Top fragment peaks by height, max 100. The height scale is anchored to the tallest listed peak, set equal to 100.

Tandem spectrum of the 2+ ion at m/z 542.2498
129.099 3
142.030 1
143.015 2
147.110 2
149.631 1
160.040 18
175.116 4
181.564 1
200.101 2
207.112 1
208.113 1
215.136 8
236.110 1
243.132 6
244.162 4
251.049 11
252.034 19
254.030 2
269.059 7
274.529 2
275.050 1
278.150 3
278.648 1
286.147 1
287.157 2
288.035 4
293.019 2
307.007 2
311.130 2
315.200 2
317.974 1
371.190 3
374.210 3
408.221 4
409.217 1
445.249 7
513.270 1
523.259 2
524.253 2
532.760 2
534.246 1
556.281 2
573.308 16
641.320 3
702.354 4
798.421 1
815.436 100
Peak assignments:
175.116  y1
278.648  y5-NH3++
286.147  y2-NH3
287.157  y5++
374.210  y3
445.249  y4
556.281  y5-NH3
573.308  y5
702.354  y6
Matches:
1) M[+15.9949]FSEQAAQR (0.99)
Mass error: +3.3 ppm
Backbone bonds with an ion: 5 of 8
Precursor neutral mass: 1082.485 Da
Order not fixed by the main ion series: M1-S3, A7-Q8

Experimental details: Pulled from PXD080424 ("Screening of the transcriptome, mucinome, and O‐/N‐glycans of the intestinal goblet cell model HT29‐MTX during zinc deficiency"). Sample origin: Homo sapiens. Digestion protease: trypsin. Data were collected with HCD fragmentation on Orbitrap Eclipse.